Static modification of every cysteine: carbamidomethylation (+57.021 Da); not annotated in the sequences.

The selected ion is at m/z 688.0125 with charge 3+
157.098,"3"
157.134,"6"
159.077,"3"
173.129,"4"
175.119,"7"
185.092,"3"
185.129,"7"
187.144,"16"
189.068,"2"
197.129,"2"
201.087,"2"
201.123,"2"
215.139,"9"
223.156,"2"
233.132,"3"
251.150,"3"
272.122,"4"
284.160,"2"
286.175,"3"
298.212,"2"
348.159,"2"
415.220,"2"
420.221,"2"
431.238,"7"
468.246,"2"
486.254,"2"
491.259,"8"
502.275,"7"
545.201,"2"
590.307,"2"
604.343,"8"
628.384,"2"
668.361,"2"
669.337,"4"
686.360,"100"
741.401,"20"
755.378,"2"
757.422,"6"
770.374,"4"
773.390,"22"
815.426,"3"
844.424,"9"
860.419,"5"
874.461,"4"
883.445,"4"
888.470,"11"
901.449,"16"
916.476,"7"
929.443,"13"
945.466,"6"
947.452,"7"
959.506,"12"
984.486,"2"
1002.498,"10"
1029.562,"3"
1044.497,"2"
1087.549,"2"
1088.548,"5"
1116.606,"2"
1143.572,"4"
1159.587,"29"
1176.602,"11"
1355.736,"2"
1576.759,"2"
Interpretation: ALIEM[Oxidation]TNASLTGASPSAGGAAR (99%)
Modified residues: oxidation on M5
Intensity explained: 61%
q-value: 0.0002
Protein: Oxytetracycline polyketide synthase acyl carrier protein (SRIMR7_02405, A0ABY3YSS7)
Taxon: Streptomyces rimosus
Neutral mass: 2061.016 Da
Marked peaks: internal SP-CO 157.098 | a2 157.134 | internal AS 159.077 | internal SL-CO 173.129 | y1 175.119 | internal SP 185.092 | b2 185.129 | internal LT-CO 187.144 | internal LT-H2O 197.129 | internal SL 201.123 | internal LT 215.139 | internal SPS 272.122 | b3 298.212 | y5 431.238 | y6 502.275 | y8-NH3 669.337 | y8 686.360 | y9-H2O 755.378 | y9 773.390 | y10 844.424 | b8 860.419 | y11-H2O 883.445 | y11 901.449 | b9-H2O 929.443 | b9 947.452 | y12-H2O 984.486 | y12 1002.498 | b11-H2O 1143.572

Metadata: The sample originates from Streptomyces rimosus subsp. rimosus. Sample conditions: material: cells. The digest was prepared with trypsin. Data acquired on Q Exactive HF. Peaks come from MaxQuant's processed lists, in which most multiply charged fragments are given as 1+.